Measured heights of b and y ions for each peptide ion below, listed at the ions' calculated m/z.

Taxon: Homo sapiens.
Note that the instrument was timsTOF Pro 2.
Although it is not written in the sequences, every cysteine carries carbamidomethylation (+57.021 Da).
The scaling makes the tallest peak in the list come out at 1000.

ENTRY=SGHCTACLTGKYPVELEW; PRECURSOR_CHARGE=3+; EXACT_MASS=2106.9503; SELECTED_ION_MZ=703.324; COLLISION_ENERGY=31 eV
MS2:
334.1397[383] [y2+] 387.6365[395] [b7++] 444.1786[646] [b8++] 447.2238[1000] [y3+] 543.1980[329] [b5+] 587.2606[683] [b11++]
614.2351[192] [b6+] 668.7923[503] [b12++] 766.8528[455] [b14++] 772.3876[270] [y6+] 774.2657[323] [b7+] 831.3741[497] [b15++]
887.3499[617] [b8+] 887.9162[503] [b16++] 952.4375[605] [b17++] 988.3975[407] [b9+] 1045.4189[72] [b10+] 1120.5674[240] [y9+]
1173.5139[305] [b11+] 1221.6150[311] [y10+] 1334.6991[150] [y11+] 1336.5773[323] [b12+]

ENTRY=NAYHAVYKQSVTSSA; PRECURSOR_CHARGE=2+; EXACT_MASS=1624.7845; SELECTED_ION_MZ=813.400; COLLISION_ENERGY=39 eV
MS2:
557.2466[1000] [b5+] 819.3784[857] [b7+] 947.4734[714] [b8+] 1069.5524[607] [y10+] 1140.5895[536] [y11+]

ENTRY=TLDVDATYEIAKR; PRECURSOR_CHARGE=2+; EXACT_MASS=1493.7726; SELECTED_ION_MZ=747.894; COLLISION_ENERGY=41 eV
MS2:
330.1660[492] [b3+] 374.2510[366] [y3+] 487.3351[582] [y4+] 544.2613[440] [b5+] 616.3777[358] [y5+] 716.3461[149] [b7+]
779.4410[858] [y6+] 880.4887[604] [y7+] 951.5258[649] [y8+] 1066.5527[1000] [y9+] 1165.6212[299] [y10+] 1280.6481[358] [y11+]

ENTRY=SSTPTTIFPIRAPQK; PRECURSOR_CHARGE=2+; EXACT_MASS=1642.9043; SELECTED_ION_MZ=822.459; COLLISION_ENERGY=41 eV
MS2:
372.2242[547] [y3+] 373.1718[727] [b4+] 575.2672[1000] [b6+] 599.3624[640] [y5+] 688.3512[201] [b7+] 809.4992[532] [y7+]
835.4196[425] [b8+] 932.4724[317] [b9+] 956.5676[676] [y8+] 1069.6517[144] [y9+] 1170.6993[878] [y10+] 1271.7471[503] [y11+]
1272.6947[273] [b12+] 1368.7998[468] [y12+]

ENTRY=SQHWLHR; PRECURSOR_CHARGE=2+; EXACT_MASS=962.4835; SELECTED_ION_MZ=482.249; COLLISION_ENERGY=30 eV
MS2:
312.1779[490] [y2+] 353.1568[408] [b3+] 425.2619[136] [y3+] 539.2361[350] [b4+] 611.3412[398] [y4+] 652.3202[1000] [b5+]
748.4001[408] [y5+]

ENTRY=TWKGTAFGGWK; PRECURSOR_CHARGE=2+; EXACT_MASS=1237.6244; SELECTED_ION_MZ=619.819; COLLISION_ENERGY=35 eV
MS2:
288.1343[518] [b2+] 333.1921[187] [y2+] 416.2292[207] [b3+] 447.2350[332] [y4+] 473.2507[285] [b4+] 594.3035[518] [y5+]
645.3355[218] [b6+] 665.3406[130] [y6+] 766.3882[466] [y7+] 792.4039[249] [b7+] 823.4097[301] [y8+] 906.4468[430] [b9+]
951.5047[1000] [y9+] 1092.5261[171] [b10+] 1137.5840[223] [y10+]

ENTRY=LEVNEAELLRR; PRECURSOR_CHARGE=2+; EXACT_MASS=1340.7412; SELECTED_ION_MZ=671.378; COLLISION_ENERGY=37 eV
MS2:
243.1339[802] [b2+] 342.2024[593] [b3+] 557.3882[934] [y4+] 686.4308[561] [y5+] 757.4679[1000] [y6+] 886.5105[539] [y7+]
1000.5534[428] [y8+] 1099.6218[583] [y9+] 1167.6368[736] [b10+] 1228.6644[253] [y10+]

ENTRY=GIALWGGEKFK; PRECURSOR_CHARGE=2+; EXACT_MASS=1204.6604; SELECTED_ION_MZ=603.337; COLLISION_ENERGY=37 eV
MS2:
242.1499[383] [b3+] 294.1812[372] [y2+] 422.2762[378] [y3+] 541.3133[350] [b5+] 551.3188[306] [y4+] 608.3402[494] [y5+]
655.3562[294] [b7+] 665.3617[517] [y6+] 851.4410[1000] [y7+] 912.4938[311] [b9+] 964.5251[344] [y8+] 1035.5621[139] [y9+]

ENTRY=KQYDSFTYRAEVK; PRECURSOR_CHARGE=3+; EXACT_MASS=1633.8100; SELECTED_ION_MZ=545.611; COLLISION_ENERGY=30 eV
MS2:
246.1812[485] [y2+] 420.2242[577] [b3+] 535.2511[215] [b4+] 550.7904[534] [y9++] 602.3621[270] [y5+] 608.3038[454] [y10++]
630.8040[546] [b10++] 689.8355[711] [y11++] 695.3253[466] [b11++] 744.8595[460] [b12++] 753.8648[1000] [y12++] 765.4254[479] [y6+]
769.3515[282] [b6+] 866.4730[497] [y7+] 1013.5414[221] [y8+] 1100.5735[356] [y9+] 1215.6005[380] [y10+] 1378.6638[270] [y11+]
1389.6433[258] [b11+]

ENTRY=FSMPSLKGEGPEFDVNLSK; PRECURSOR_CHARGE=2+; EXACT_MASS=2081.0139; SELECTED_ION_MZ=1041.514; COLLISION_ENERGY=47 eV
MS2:
461.2718[918] [y4+] 560.3402[442] [y5+] 663.3171[512] [b6+] 675.3672[860] [y6+] 791.4120[1000] [b7+] 977.4761[267] [b9+]
1034.4976[651] [b10+] 1105.5524[558] [y10+] 1260.5929[558] [b12+] 1291.6165[442] [y12+] 1407.6613[663] [b13+] 1419.7114[558] [y13+]

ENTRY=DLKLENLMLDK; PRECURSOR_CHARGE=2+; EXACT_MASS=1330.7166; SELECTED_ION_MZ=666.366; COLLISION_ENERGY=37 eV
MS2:
262.1397[802] [y2+] 470.2973[426] [b4+] 506.2643[594] [y4+] 599.3399[960] [b5+] 619.3484[1000] [y5+] 713.3828[644] [b6+]
733.3913[614] [y6+] 826.4669[574] [b7+] 862.4339[465] [y7+] 957.5074[277] [b8+] 975.5179[921] [y8+] 1070.5914[376] [b9+]
1103.6129[901] [y9+]

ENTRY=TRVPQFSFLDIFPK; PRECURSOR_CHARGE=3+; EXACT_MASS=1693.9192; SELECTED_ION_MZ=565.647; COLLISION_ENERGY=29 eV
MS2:
244.1656[935] [y2+] 291.6715[1000] [b5++] 357.2245[459] [b3+] 391.2340[639] [y3+] 582.3358[959] [b5+] 596.3115[615] [b10++]
619.3450[188] [y5+] 669.8583[574] [y11++] 729.4042[541] [b6+] 732.4291[320] [y6+] 816.4363[533] [b7+] 879.4975[426] [y7+]
963.5047[74] [b8+] 966.5295[262] [y8+]

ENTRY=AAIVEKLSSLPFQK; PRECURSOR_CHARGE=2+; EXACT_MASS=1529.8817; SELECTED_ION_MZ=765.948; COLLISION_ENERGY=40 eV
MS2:
256.1656[204] [b3+] 355.2340[358] [b4+] 422.2398[253] [y3+] 484.2766[944] [b5+] 519.2925[531] [y4+] 612.3715[290] [b6+]
632.3766[537] [y5+] 719.4086[321] [y6+] 725.4556[1000] [b7+] 806.4407[685] [y7+] 812.4876[56] [b8+] 899.5197[537] [b9+]
919.5247[333] [y8+] 1012.6037[271] [b10+] 1047.6198[519] [y9+] 1176.6624[611] [y10+] 1275.7307[210] [y11+] 1384.7834[296] [b13+]
1388.8148[383] [y12+]

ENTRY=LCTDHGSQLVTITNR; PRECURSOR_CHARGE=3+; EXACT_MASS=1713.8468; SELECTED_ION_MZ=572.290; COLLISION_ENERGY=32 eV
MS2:
274.1220[469] [b2+] 289.1619[441] [y2+] 390.2096[450] [y3+] 450.1874[493] [b8++] 490.1966[128] [b4+] 503.2936[569] [y4+]
506.7295[536] [b9++] 604.3413[1000] [y5+] 613.3360[379] [y11++] 627.2555[398] [b5+] 684.2770[313] [b6+] 703.4097[673] [y6+]
721.3734[469] [y13++] 771.3090[43] [b7+] 801.3887[407] [y14++] 816.4938[469] [y7+] 899.3676[502] [b8+] 944.5524[232] [y8+]
1012.4517[512] [b9+] 1088.6058[294] [y10+] 1111.5200[152] [b10+]